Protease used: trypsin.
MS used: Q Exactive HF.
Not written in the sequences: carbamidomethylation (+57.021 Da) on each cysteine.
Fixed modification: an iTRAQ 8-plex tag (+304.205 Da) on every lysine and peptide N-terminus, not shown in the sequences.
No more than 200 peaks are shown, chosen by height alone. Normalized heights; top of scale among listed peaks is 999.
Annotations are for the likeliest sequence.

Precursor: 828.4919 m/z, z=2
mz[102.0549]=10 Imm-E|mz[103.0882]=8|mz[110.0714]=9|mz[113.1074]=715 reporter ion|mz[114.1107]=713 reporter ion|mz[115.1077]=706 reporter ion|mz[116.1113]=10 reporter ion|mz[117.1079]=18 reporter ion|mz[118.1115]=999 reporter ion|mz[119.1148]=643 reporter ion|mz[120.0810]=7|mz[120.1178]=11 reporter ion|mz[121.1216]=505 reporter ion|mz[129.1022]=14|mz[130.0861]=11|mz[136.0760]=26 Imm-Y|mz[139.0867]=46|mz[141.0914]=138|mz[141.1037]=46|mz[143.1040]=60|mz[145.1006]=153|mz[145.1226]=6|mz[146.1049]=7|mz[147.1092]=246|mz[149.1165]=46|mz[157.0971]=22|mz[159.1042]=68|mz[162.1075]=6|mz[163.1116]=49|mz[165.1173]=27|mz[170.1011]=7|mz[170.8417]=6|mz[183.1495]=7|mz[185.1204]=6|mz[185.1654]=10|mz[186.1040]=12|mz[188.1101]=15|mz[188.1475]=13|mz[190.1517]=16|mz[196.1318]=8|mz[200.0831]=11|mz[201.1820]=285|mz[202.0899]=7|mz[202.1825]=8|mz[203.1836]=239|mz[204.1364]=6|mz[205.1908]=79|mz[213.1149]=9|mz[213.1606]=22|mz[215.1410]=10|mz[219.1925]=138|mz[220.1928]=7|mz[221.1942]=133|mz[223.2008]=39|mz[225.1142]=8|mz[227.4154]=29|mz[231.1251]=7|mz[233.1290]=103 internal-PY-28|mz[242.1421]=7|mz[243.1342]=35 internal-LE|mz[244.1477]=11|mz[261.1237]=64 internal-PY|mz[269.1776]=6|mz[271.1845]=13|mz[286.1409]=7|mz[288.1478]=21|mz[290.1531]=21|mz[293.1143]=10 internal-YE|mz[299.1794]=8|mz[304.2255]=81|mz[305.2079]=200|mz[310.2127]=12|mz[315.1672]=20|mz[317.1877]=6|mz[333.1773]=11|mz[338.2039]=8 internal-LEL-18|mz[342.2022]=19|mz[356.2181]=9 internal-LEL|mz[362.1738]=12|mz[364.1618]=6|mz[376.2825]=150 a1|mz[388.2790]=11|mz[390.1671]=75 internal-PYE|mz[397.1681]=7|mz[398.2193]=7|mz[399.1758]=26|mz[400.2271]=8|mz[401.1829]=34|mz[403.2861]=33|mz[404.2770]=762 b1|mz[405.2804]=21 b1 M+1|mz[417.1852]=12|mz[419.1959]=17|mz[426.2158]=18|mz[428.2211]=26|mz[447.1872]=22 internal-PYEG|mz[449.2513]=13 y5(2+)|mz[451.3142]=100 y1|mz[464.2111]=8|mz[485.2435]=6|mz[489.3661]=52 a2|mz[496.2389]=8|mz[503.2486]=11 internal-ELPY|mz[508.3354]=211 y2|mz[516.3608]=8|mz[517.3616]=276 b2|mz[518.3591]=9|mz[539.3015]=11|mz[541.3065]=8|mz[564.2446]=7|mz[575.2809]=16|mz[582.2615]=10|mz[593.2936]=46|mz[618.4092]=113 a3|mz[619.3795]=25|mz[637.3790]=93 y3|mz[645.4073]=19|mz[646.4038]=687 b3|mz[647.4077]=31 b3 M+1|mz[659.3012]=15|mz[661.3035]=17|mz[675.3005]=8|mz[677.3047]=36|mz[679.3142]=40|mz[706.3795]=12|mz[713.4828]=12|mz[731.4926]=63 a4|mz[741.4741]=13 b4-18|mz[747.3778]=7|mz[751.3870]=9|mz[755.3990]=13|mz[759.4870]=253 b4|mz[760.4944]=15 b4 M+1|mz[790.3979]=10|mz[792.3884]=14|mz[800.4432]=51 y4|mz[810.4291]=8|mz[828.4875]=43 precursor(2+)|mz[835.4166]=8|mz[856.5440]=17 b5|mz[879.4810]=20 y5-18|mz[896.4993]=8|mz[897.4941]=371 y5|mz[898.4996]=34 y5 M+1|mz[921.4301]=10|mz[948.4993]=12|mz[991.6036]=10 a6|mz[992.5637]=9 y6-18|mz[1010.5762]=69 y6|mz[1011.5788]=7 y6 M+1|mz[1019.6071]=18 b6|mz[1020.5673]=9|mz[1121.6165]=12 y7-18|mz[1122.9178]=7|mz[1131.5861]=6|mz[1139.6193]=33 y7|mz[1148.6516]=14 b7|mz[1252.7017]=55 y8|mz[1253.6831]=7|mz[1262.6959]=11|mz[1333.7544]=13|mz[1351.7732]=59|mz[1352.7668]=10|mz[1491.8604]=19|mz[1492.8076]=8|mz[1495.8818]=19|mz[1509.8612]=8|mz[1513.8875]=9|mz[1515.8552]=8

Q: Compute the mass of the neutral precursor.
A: Taking the proton mass 1.00728 off the m/z and then multiplying by 2 gives 1654.969 Da.

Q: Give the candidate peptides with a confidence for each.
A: VLELPYEGK (0.99)

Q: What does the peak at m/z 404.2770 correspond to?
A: m/z 404.2770 corresponds to b1, i.e. the first residue (V), charge 1+.

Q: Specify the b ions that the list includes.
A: b1, b2, b3, b4, b5, b6 and b7.

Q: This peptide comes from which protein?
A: Serpin family B member 1 (SERPINB1, A0A452F548), residues 228 to 236 (shared; other genes: 1).